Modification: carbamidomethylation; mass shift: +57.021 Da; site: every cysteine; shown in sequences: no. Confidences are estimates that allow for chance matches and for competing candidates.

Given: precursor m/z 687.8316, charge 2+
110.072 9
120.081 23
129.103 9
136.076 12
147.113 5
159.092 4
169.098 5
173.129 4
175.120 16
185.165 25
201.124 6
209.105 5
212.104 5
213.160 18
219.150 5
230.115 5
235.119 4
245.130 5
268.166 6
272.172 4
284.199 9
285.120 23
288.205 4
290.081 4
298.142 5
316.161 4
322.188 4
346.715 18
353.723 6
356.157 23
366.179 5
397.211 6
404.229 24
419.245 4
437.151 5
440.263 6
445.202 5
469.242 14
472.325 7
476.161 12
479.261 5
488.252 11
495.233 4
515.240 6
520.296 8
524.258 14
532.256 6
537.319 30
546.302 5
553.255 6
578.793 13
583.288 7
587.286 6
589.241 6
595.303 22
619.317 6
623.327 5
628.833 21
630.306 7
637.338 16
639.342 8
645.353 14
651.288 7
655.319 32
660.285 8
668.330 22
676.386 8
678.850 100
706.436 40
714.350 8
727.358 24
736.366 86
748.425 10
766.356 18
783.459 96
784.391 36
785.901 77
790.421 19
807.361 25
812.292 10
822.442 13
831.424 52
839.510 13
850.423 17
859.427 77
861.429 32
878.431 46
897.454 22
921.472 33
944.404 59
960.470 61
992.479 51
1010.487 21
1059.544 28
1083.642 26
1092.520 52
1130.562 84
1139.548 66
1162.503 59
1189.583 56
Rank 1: LVAFCEWLAHE
Confidence: 99%
Runners-up: none found
Molecular formula: C64H91N15O17S | Precursor error: +3.5 ppm | Matched intensity: 15% | Backbone bonds with an ion: 7 of 10 | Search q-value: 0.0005 | Protein: Putative eukaryotic initiation factor-2B, epsilon subunit (BN1205_020170, A0A125YIS6) | Species: Toxoplasma gondii | Measured neutral mass: 1373.649 Da | Order taken from the database: L1-V2, C5-E6, H10-E11
Identified fragments:
944.40 → y7
1162.50 → y9
655.32 → y5
185.17 → a2
356.16 → y3
285.12 → y2
120.08 → imm. F
766.36 → y6-18
213.16 → b2
469.24 → y4
110.07 → imm. H
284.20 → b3
159.09 → imm. W

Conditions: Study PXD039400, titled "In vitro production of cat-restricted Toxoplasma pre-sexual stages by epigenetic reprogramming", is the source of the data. The study covers Homo sapiens and Toxoplasma gondii RH. Digest: trypsin. Analysis was carried out on Q Exactive HF.